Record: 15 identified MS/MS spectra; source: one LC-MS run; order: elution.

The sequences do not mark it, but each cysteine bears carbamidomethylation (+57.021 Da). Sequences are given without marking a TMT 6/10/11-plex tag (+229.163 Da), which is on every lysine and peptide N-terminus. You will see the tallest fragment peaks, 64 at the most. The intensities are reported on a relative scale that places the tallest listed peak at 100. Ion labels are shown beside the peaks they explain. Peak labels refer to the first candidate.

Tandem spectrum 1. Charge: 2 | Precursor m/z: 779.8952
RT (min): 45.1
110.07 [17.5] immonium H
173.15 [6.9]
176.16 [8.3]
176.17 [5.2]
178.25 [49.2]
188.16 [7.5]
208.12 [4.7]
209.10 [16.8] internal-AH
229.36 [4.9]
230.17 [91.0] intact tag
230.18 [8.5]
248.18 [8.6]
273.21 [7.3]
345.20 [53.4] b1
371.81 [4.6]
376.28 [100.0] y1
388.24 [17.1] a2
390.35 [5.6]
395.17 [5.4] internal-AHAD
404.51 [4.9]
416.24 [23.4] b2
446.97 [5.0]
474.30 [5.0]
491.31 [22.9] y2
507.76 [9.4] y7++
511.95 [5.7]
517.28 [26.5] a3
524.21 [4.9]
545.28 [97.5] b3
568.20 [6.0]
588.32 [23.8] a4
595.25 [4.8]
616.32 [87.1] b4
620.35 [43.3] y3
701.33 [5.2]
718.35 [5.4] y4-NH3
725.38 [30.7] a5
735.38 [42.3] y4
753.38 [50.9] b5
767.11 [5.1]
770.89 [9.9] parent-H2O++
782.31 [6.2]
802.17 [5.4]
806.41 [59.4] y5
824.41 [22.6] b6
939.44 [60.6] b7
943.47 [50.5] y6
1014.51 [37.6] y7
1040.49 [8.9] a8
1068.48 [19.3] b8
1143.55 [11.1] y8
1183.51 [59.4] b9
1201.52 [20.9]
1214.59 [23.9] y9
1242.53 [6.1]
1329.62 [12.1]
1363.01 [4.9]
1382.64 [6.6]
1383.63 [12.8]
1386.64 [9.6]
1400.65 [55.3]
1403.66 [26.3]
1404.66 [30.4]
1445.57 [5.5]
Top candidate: DAEAHADEDK
Confidence in the match: 99%
Other contenders: -
Monoisotopic mass: 1557.7677 Da; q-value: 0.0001

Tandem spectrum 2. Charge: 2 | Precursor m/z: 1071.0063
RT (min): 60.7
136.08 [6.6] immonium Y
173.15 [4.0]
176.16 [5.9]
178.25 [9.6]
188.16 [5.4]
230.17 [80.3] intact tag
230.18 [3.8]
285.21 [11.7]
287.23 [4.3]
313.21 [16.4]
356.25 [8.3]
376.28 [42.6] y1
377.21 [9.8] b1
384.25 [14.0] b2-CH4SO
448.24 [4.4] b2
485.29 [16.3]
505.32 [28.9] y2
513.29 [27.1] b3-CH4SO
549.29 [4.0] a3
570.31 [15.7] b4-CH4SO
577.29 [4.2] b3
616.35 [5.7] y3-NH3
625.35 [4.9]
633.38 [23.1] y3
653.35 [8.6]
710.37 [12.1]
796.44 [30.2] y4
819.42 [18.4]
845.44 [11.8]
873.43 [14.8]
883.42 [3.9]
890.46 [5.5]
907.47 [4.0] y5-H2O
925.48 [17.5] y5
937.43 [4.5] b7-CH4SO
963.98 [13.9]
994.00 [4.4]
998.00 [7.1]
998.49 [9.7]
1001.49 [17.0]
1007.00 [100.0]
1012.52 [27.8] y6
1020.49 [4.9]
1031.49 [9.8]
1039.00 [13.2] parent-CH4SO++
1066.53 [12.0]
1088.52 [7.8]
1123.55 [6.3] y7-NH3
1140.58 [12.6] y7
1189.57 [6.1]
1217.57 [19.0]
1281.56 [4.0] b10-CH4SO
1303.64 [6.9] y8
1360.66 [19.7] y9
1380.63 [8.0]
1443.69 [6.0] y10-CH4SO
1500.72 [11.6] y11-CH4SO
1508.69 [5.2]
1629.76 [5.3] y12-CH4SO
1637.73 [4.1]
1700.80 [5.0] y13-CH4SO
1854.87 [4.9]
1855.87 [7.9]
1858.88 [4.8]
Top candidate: M[Oxidation]AEGM[Oxidation]GYQSEYQEK
Confidence in the match: 99%
Other contenders: -
Monoisotopic mass: 2139.9859 Da; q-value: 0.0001

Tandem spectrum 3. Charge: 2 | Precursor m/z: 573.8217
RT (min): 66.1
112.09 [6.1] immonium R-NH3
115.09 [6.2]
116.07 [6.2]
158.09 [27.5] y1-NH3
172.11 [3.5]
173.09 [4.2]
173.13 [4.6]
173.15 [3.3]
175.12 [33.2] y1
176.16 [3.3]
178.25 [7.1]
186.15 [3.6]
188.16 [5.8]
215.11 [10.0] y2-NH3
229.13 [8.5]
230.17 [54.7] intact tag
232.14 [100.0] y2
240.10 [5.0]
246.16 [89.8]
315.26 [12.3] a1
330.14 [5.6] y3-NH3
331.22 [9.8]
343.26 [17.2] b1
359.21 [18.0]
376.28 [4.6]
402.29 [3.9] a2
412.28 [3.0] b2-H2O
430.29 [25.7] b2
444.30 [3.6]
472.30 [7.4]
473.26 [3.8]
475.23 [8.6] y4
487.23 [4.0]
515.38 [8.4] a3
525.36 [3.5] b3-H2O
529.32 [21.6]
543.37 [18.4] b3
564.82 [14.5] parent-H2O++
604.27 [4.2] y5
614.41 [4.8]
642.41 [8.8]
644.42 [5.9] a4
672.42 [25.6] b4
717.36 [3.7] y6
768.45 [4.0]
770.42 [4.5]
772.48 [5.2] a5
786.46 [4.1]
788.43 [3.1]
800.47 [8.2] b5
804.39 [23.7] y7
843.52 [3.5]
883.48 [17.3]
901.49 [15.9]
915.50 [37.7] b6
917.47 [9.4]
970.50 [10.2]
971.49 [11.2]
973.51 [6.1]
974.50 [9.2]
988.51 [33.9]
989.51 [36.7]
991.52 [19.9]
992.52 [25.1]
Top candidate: LSIEQDGR
Confidence in the match: 99%
Other contenders: -
Monoisotopic mass: 1145.6243 Da; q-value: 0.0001

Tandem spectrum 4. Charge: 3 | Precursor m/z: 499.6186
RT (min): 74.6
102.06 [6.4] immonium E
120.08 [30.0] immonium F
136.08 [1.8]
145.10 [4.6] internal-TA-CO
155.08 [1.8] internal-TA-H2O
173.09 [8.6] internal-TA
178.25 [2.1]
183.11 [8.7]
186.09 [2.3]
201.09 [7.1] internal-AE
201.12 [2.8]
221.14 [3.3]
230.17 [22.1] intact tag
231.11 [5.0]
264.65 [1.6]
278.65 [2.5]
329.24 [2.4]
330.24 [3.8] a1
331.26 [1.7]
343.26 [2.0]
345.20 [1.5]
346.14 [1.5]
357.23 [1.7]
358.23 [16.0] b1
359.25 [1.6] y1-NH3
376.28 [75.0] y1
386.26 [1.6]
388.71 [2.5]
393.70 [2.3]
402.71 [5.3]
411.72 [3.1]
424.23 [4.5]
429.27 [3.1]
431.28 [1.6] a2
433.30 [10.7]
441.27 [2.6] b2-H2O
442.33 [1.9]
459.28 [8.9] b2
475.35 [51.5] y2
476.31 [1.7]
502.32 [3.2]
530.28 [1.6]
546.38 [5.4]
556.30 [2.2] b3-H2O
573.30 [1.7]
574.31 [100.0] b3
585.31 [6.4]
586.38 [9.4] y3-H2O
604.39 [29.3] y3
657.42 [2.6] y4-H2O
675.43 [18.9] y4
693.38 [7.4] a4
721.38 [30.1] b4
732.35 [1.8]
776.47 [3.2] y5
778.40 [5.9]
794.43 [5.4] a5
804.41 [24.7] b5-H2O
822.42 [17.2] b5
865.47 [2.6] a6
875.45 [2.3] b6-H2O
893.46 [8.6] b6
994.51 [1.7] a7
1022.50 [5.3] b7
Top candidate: QTDFTAEVK
Confidence in the match: 99%
Other contenders: -
Monoisotopic mass: 1495.8288 Da; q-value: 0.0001

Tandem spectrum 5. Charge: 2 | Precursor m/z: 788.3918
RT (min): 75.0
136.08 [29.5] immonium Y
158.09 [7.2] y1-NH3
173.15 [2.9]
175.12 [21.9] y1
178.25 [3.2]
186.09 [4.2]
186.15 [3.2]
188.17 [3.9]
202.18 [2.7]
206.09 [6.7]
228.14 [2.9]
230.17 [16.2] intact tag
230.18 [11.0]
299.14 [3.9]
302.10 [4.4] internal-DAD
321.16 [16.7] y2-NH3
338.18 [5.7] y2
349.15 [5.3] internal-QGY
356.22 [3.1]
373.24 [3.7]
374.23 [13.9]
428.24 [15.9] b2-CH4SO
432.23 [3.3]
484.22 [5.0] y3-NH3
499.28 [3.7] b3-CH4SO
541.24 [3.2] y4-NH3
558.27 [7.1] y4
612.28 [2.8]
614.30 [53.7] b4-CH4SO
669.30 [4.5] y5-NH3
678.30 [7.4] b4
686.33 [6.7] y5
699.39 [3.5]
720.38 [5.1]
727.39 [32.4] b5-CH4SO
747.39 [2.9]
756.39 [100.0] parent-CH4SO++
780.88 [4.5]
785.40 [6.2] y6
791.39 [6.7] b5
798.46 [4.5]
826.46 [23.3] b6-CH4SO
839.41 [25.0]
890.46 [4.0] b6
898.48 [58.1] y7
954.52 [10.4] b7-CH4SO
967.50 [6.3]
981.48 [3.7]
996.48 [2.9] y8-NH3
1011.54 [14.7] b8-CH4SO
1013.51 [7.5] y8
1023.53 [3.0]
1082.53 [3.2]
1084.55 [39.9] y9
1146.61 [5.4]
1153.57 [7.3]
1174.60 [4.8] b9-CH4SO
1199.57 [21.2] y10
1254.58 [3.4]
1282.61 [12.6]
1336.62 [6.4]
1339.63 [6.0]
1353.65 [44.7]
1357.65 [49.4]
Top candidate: M[Oxidation]DADLVQGYYR
Confidence in the match: 99%
Other contenders: -
Monoisotopic mass: 1574.7602 Da; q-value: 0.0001

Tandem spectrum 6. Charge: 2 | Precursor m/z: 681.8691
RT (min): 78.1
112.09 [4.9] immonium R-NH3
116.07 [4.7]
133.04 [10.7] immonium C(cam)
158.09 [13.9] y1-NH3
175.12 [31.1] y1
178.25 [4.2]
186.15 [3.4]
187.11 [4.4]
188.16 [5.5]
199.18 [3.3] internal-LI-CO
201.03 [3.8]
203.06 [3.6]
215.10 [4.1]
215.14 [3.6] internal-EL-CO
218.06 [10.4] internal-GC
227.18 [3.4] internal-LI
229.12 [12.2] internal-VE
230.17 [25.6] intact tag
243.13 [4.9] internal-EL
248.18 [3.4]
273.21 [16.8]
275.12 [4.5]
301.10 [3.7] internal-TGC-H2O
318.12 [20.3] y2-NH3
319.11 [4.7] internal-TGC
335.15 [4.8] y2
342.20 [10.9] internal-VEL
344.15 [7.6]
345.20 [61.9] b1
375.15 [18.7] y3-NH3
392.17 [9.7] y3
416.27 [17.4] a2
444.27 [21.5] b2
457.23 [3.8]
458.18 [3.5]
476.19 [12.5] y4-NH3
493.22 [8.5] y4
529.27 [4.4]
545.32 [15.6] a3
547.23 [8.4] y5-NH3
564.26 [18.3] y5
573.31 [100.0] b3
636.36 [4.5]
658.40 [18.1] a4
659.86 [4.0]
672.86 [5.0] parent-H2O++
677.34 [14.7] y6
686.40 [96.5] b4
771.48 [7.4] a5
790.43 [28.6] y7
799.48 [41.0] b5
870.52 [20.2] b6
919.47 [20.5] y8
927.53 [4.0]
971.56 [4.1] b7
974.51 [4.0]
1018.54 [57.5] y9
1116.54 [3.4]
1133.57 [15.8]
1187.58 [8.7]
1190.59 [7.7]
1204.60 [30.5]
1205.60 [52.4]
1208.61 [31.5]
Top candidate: DVELIATGCR
Confidence in the match: 99%
Other contenders: -
Monoisotopic mass: 1361.7176 Da; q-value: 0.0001

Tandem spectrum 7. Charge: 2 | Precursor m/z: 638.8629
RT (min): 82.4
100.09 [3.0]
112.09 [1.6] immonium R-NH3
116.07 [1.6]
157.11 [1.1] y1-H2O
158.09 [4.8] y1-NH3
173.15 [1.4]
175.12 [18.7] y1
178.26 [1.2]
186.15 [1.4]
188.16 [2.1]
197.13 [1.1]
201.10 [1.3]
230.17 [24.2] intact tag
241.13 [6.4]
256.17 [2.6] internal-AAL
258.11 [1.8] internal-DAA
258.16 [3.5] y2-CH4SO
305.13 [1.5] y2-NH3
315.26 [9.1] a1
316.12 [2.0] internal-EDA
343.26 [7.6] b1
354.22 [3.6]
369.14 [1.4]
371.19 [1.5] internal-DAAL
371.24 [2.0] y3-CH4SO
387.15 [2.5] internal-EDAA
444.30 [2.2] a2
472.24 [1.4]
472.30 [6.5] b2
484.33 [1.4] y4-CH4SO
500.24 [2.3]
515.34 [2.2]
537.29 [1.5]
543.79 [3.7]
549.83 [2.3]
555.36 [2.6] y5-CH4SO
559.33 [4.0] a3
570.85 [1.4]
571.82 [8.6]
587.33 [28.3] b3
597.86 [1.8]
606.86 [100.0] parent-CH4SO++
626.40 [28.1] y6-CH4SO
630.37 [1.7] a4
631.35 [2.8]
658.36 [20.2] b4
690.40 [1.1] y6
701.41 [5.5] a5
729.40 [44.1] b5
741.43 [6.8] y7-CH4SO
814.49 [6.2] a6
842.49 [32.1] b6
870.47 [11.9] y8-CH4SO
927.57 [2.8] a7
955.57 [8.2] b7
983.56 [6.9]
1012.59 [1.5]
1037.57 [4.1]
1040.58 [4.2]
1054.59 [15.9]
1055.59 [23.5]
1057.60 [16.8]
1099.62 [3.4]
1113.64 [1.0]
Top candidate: IEDAALLM[Oxidation]R
Confidence in the match: 99%
Other contenders: -
Monoisotopic mass: 1275.7060 Da; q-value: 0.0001

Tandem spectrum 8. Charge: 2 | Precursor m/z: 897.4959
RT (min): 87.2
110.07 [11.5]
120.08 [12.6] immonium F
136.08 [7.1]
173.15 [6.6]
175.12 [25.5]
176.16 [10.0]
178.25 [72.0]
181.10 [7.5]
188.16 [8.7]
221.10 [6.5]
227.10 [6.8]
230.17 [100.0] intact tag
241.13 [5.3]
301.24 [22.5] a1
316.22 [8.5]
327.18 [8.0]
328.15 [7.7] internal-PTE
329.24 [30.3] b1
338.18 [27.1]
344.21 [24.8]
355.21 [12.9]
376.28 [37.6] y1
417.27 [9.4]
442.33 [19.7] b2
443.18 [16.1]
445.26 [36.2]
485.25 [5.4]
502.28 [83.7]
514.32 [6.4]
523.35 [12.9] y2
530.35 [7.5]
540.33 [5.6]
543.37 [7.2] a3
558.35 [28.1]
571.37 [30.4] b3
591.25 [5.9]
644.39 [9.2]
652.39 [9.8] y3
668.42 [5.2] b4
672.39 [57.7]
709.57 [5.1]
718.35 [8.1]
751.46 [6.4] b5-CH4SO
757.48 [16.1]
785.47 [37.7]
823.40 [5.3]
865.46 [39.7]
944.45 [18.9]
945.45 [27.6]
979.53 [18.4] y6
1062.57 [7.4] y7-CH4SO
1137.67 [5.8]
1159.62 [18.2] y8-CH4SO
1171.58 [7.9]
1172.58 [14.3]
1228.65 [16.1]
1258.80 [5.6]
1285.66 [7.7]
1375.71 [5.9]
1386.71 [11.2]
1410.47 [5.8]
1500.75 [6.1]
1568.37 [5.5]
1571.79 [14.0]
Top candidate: VLEPM[Oxidation]PTEEFK
Confidence in the match: 99%
Other contenders: -
Monoisotopic mass: 1792.9687 Da; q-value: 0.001

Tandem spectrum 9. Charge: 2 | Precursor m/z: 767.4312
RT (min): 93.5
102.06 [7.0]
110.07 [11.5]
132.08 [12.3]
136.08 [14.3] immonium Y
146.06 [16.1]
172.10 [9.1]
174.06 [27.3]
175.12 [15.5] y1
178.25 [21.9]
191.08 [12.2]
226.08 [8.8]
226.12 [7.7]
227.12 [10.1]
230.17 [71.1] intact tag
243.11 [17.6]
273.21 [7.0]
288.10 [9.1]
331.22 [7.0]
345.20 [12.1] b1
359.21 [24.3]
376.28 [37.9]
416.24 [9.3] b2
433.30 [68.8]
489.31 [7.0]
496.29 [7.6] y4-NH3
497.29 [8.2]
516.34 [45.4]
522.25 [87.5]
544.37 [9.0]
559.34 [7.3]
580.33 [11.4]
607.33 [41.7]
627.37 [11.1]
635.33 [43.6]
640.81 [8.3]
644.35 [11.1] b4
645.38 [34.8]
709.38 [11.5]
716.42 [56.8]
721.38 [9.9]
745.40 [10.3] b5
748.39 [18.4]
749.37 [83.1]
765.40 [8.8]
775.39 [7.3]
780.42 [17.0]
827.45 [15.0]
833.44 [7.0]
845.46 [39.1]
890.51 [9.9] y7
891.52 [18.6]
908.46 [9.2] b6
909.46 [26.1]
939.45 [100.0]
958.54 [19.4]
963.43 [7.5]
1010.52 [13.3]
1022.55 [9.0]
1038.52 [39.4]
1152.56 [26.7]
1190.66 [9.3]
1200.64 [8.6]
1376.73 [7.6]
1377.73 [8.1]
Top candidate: DALDTYIPLQR
Confidence in the match: 90%
Other contenders: -
Monoisotopic mass: 1532.8401 Da; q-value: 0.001

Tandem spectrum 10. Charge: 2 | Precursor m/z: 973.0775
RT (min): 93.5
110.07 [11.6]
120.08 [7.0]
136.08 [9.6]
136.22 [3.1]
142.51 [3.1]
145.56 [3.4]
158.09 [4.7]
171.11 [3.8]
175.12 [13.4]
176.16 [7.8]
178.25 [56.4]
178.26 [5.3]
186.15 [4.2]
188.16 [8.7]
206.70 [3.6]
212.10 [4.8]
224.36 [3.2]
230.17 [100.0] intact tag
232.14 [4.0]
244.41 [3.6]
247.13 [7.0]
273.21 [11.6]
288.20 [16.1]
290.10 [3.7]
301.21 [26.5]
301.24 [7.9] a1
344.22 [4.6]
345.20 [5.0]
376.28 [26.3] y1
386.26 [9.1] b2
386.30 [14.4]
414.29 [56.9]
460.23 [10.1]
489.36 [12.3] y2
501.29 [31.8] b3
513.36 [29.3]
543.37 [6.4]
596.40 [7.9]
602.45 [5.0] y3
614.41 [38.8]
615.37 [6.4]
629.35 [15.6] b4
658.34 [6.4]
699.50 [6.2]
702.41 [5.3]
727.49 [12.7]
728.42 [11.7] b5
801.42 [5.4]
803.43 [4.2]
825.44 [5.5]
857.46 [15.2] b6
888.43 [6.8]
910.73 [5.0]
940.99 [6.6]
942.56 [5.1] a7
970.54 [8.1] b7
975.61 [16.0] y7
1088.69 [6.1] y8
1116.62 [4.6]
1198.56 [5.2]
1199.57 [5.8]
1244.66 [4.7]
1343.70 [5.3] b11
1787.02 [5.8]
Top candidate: VGDQVEITNSALLK
Confidence in the match: 99%
Other contenders: -
Monoisotopic mass: 1944.1297 Da; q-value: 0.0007

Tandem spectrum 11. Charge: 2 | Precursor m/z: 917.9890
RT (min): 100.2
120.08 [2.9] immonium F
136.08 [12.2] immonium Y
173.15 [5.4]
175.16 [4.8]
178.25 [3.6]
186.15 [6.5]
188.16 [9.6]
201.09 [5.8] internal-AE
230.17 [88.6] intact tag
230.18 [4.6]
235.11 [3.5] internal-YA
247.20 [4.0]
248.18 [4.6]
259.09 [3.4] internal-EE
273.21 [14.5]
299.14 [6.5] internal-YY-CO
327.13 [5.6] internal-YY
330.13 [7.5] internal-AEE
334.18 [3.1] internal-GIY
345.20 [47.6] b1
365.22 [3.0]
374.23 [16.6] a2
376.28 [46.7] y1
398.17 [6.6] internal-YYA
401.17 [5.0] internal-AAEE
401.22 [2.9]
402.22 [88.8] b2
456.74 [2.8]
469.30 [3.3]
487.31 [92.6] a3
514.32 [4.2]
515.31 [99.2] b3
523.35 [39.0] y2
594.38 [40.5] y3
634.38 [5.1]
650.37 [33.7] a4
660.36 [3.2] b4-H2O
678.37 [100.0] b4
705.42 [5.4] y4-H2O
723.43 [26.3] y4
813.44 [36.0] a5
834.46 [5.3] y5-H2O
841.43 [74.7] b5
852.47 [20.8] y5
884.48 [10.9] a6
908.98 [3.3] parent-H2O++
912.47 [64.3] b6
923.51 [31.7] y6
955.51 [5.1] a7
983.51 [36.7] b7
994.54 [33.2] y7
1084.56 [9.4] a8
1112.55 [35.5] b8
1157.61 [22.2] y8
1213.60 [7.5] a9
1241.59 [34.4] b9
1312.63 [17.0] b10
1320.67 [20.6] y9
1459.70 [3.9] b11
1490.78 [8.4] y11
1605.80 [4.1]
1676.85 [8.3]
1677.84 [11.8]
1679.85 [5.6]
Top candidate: DGIYYAAEEAFK
Confidence in the match: 99%
Other contenders: -
Monoisotopic mass: 1833.9555 Da; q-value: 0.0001

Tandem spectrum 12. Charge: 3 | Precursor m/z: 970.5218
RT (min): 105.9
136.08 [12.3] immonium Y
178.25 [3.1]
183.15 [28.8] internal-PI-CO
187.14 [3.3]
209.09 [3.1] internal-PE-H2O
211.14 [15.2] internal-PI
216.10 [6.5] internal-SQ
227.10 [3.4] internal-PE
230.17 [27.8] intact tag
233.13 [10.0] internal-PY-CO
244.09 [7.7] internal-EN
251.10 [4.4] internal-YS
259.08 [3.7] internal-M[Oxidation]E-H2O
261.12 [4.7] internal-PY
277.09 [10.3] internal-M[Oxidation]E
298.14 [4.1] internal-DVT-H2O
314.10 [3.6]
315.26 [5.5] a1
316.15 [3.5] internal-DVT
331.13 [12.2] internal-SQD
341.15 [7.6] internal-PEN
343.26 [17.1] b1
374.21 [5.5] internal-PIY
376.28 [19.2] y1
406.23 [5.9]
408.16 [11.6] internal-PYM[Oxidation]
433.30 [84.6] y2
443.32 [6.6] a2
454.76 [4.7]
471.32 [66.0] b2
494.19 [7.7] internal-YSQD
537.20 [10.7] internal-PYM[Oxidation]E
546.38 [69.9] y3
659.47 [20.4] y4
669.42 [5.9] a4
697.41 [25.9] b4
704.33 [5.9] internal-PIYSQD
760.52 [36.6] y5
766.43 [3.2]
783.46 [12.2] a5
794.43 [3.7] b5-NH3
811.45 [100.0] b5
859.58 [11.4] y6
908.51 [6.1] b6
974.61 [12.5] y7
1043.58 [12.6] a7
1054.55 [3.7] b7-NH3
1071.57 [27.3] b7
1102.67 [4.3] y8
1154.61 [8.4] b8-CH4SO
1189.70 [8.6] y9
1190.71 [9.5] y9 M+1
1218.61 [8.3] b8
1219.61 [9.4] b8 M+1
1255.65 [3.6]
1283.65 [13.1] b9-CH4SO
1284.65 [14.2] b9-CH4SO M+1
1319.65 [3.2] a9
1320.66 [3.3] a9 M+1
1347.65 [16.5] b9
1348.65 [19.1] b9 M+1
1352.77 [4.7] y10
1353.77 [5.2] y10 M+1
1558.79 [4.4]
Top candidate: LQPENPYM[Oxidation]EPIYSQDVTILGK
Confidence in the match: 99%
Other contenders: -
Monoisotopic mass: 2908.5298 Da; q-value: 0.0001

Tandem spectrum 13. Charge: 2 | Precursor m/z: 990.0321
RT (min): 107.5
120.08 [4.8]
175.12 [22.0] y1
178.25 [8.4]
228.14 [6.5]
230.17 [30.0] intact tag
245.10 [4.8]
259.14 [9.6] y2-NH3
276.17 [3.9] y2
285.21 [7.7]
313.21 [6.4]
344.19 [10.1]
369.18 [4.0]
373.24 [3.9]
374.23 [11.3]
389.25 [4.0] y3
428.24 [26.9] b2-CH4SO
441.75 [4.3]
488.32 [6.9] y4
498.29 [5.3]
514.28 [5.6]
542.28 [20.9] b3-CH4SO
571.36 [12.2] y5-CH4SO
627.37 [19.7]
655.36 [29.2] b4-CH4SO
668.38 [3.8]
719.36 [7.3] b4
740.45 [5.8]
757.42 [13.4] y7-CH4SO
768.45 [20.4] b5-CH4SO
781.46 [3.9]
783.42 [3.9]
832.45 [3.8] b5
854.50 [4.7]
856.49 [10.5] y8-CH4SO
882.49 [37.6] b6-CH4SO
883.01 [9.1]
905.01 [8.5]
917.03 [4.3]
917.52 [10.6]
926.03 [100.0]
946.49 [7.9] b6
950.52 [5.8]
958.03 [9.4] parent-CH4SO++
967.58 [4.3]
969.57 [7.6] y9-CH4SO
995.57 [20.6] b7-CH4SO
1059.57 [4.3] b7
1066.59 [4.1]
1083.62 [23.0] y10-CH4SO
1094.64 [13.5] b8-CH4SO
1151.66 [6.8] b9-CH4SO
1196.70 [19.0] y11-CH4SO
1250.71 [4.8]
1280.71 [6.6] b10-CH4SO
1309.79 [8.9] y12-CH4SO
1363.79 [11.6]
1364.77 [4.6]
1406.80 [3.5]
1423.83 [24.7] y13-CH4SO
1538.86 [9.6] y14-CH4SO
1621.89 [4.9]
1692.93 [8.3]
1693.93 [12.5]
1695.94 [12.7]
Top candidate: M[Oxidation]DNLINLVGEM[Oxidation]VITR
Confidence in the match: 90%
Other contenders: -
Monoisotopic mass: 1978.0430 Da; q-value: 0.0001

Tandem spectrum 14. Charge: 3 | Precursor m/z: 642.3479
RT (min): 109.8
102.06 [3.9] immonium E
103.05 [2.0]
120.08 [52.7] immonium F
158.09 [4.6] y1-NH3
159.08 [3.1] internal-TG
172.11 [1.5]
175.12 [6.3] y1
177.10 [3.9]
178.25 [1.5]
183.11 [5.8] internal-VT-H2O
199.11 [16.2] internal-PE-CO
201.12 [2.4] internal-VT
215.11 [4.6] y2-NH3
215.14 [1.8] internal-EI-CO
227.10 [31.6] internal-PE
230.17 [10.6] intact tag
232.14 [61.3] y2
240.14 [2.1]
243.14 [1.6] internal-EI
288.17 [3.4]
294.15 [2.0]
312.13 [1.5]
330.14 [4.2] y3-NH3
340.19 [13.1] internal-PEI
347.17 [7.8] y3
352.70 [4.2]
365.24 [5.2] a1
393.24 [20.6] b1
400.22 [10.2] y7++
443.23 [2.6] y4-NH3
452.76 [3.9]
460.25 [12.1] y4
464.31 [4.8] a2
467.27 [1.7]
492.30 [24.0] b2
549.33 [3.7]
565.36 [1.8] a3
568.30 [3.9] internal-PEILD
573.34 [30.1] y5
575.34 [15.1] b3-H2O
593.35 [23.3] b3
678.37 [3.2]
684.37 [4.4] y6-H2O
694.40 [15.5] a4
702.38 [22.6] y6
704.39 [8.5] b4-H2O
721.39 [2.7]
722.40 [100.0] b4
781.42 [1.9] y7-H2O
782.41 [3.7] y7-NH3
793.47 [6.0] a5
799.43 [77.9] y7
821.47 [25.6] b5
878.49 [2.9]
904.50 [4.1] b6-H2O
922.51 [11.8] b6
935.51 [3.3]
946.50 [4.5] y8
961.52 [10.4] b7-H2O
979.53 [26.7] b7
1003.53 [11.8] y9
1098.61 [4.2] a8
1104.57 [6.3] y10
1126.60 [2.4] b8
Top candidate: YVTEVTGFPEILDGR
Confidence in the match: 99%
Other contenders: -
Monoisotopic mass: 1924.0145 Da; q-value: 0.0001

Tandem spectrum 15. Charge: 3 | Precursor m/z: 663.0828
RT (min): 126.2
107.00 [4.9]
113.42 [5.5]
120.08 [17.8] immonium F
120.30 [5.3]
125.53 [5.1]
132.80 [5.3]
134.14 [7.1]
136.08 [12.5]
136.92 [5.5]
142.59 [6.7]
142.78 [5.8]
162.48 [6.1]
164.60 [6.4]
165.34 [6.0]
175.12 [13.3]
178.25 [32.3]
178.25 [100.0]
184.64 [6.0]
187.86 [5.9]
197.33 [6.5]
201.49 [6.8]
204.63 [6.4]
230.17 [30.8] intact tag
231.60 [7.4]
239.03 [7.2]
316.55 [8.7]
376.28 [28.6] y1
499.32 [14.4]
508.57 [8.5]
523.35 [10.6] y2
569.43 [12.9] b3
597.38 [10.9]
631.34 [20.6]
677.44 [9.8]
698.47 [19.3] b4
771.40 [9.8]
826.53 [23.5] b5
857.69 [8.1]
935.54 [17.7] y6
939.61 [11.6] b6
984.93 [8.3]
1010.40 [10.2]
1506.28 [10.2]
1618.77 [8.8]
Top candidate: LLLEQLIPVSEFK
Confidence in the match: 99%
Other contenders: -
Monoisotopic mass: 1986.2171 Da; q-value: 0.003

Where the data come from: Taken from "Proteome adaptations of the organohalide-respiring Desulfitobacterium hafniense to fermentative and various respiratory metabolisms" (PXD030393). The sample comes from Desulfitobacterium hafniense DCB-2. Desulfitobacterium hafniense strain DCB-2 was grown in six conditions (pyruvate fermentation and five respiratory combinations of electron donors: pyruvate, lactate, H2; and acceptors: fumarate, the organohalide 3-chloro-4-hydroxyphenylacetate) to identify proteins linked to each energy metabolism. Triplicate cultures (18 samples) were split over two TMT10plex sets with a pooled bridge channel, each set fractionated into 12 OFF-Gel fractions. Conditions of this sample: strain: DCB-2; material: cells; extract: OFF-Gel peptide fraction; fraction: 01. Proteins were subjected to digestion with trypsin. Setup: Orbitrap Fusion Lumos, HCD.